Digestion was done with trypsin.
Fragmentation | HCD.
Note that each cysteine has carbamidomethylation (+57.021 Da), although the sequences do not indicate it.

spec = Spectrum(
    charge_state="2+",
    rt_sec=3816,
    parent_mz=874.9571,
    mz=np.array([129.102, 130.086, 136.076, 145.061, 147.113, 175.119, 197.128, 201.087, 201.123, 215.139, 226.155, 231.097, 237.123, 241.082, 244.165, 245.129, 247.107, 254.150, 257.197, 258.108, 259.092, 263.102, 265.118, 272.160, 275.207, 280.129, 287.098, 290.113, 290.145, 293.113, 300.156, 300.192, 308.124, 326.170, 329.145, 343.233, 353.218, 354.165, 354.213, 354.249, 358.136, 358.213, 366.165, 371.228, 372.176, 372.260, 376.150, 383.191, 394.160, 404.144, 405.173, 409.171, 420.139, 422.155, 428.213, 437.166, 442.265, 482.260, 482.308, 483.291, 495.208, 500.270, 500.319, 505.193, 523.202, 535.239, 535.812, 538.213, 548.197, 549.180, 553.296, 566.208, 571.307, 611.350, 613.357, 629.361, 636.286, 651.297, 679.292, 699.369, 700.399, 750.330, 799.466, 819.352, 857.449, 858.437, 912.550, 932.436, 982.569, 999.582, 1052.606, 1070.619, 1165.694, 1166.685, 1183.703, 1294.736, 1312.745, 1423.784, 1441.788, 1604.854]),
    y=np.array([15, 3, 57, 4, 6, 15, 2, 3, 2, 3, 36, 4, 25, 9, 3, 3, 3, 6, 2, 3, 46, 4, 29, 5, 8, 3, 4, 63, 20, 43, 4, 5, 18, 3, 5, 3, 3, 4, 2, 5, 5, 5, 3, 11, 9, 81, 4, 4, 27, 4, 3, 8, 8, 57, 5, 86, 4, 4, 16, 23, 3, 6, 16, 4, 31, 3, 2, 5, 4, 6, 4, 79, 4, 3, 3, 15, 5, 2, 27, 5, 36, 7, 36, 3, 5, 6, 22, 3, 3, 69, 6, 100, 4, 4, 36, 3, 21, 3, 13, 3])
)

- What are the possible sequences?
  [+43.0058]-TYEEIASLVAEQPKK
Assignment confidence: firm, 99%

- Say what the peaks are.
  1070.62 → y10
437.17 → b3
372.26 → y3
566.21 → b4
999.58 → y9
290.11 → b2-H2O
422.16 → int. YEE
136.08 → imm. Y
259.09 → int. EE
293.11 → int. YE
1183.70 → y11
226.16 → int. PK
700.40 → y6
799.47 → y7
265.12 → int. YE-CO
679.29 → b5
483.29 → y4-NH3
912.55 → y8
1312.75 → y12
308.12 → b2
482.31 → y4-H2O
500.32 → y4
129.10 → y1-H2O
629.36 → y5
1441.79 → y13
371.23 → int. ASLV
241.08 → int. EE-H2O
372.18 → int. EEI
275.21 → y2
409.17 → a3
750.33 → b6
147.11 → y1
254.15 → int. IAS-H2O
1052.61 → y10-H2O
354.25 → y3-H2O
538.21 → a4
329.15 → int. AEQ
272.16 → int. IAS
300.19 → int. SLV
428.21 → int. VAEQ
404.14 → int. YEE-H2O
231.10 → int. EE-CO
145.06 → b1
548.20 → b4-H2O
354.17 → int. EEI-H2O
300.16 → int. VAE
1166.69 → y11-NH3
1165.69 → y11-H2O
258.11 → int. EQ
535.24 → int. YEEI
932.44 → b8-H2O
819.35 → b7-H2O
1294.74 → y12-H2O
1423.78 → y13-H2O
611.35 → y5-H2O
280.13 → a2
1604.85 → y14
201.09 → int. AE
130.09 → y1-NH3
354.21 → int. QPK
651.30 → a5
257.20 → y2-H2O
535.81 → y10++
201.12 → int. SL

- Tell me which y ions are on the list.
  y1, y2, y3, y4, y5, y6, y7, y8, y9, y10, y11, y12, y13 and y14.

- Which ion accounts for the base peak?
  Assignment for m/z 1070.619: y10, i.e. the last 10 residues (ASLVAEQPKK), charge 1+.